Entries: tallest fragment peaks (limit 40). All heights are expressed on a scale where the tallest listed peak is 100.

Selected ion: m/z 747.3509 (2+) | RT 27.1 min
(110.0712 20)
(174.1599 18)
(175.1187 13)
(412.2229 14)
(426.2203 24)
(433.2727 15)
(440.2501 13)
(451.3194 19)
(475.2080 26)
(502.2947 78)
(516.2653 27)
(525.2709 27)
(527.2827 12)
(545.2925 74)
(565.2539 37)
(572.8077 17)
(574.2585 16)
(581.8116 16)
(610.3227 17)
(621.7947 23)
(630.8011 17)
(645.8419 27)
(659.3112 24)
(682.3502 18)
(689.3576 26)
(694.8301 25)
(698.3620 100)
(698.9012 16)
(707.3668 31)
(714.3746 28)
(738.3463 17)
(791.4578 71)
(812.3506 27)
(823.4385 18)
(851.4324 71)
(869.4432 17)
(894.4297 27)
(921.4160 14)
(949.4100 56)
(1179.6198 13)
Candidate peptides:
1. [TMTpro]-QS[Phospho]PDHPTLGAS	99%
Modifications: a TMTpro tag on the N-terminus and phosphorylation on S2
Calculated monoisotopic mass: 1492.6884 Da
Bond coverage: 8 of 10
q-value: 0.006
Protein match: Microtubule-associated protein 1B (Map1b, P14873)
Position in protein: 1661-1671
Protein's organism: Mus musculus
Neutral mass: 1492.687 Da
Peptide ends: one end was not made by the enzyme
Residues the ladder does not order: P3-D4, P6-T7
Assignments: Imm-H 110.07, b5-H3PO4++ 426.22, b1 433.27, internal-PTLGA 440.25, b5++ 475.21, b2-H3PO4 502.29, b7-H3PO4++ 525.27, y6-H2O 527.28, y6 545.29, b7-H2O++ 565.25, b7++ 574.26, b8-H3PO4++ 581.81, b9-H3PO4++ 610.32, b8-H2O++ 621.79, b8++ 630.80, b10-H3PO4++ 645.84, b9++ 659.31, y7 682.35, b10++ 694.83, parent-H3PO4++ 698.36, b4-H3PO4 714.37, parent-H2O++ 738.35, b4 812.35, b5-H3PO4 851.43, y9 894.43, a5 921.42, b5 949.41

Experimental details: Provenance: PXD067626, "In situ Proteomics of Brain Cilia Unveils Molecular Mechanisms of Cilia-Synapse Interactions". Species sampled: Mus musculus. Sample conditions: extract: streptavidin-enriched biotinylated proteins. Enzyme used for proteolysis: trypsin. Spectra were acquired by HCD fragmentation.